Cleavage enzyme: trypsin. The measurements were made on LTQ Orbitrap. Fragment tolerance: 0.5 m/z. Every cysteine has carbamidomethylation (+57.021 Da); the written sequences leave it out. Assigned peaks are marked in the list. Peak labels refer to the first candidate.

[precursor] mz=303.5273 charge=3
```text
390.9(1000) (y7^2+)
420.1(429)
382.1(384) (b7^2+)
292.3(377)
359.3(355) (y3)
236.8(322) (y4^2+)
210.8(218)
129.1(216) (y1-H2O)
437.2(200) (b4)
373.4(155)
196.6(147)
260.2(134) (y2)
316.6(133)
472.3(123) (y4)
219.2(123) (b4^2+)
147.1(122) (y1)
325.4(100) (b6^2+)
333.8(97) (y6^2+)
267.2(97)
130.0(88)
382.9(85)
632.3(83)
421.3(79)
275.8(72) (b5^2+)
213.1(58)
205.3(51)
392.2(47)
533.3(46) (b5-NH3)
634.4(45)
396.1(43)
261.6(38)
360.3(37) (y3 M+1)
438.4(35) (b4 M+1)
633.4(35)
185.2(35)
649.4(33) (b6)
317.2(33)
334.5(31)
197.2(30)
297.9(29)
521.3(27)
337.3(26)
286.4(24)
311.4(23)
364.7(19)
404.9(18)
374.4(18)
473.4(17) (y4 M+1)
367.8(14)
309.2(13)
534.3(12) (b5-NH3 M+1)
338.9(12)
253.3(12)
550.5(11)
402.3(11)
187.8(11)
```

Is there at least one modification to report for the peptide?
No modifications to list.

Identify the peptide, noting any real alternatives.
  KNGHIVIK, probability 0.99

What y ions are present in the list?
y1, y2, y3, y4, y6 and y7.

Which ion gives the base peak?
m/z 390.9 is due to y7^2+, that is, the last 7 residues (NGHIVIK), charge 2+.